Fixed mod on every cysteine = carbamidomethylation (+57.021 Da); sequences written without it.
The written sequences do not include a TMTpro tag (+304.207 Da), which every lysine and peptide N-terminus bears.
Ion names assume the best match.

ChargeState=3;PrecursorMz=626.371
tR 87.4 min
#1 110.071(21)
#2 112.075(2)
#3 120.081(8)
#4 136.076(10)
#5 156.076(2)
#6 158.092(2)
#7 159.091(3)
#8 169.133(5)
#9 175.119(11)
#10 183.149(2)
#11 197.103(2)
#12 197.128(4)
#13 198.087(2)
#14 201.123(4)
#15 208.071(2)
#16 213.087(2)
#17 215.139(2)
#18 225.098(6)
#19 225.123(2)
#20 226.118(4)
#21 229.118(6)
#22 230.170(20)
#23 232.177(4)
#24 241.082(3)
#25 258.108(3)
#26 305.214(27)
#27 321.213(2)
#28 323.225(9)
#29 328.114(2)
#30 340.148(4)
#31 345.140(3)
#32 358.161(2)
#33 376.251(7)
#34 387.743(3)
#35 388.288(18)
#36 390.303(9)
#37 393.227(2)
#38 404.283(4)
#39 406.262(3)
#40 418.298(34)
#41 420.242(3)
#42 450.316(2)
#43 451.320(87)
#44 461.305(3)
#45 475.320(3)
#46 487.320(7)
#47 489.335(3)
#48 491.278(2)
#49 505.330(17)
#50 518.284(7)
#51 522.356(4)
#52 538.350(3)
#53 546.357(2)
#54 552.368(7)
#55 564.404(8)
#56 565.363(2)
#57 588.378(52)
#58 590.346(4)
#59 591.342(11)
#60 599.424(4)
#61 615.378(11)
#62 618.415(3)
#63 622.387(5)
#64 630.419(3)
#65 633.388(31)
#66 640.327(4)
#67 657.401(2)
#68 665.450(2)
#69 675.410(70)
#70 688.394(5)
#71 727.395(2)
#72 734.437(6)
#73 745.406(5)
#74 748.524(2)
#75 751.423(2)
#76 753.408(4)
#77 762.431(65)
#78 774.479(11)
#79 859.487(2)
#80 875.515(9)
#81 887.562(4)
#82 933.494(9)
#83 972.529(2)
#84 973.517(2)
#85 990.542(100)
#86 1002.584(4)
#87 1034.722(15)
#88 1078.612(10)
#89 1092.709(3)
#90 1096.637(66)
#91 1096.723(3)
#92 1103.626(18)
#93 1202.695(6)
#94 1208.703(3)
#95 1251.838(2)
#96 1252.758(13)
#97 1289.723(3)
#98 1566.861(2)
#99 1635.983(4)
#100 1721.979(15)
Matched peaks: 110.071 = Imm-H, 197.103 = int. SH-CO, 201.123 = int. LD-CO, 225.098 = int. SH, 229.118 = int. LD, 258.108 = int. QE, 305.214 = tag ion, 340.148 = int. ELD-H2O, 345.140 = int. SQE, 358.161 = int. ELD, 387.743 = y4^2+, 390.303 = a1, 418.298 = b1, 451.320 = y1, 487.320 = b2-H2O, 505.330 = b2, 588.378 = y2, 615.378 = b3-H2O, 633.388 = b3, 657.401 = y3-H2O, 675.410 = y3, 734.437 = a4, 745.406 = b4-NH3, 762.431 = b4, 774.479 = y4, 875.515 = b5, 887.562 = y5, 972.529 = b6-H2O, 973.517 = b6-NH3, 990.542 = b6, 1002.584 = y6, 1103.626 = b7, 1202.695 = b8, 1289.723 = b9
Suggested sequence: LSQELDLVSHK
Confidence: 0.99
Alternative assignments: none
PTMs: only the fixed ones | Monoisotopic mass: 1876.0915 Da | Matched intensity: 62% | Bond coverage: 10 of 10 | Protein: Nucleobindin-2 (Nucb2, P81117) | Order taken from the database: none

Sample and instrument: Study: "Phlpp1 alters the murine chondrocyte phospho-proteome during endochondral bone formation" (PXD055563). Biological source: Mus musculus. Sample conditions: material: chondrocytes; extract: total protein (unenriched); fraction: 07. Protein digestion was performed with trypsin. These spectra were measured on Orbitrap Fusion Lumos.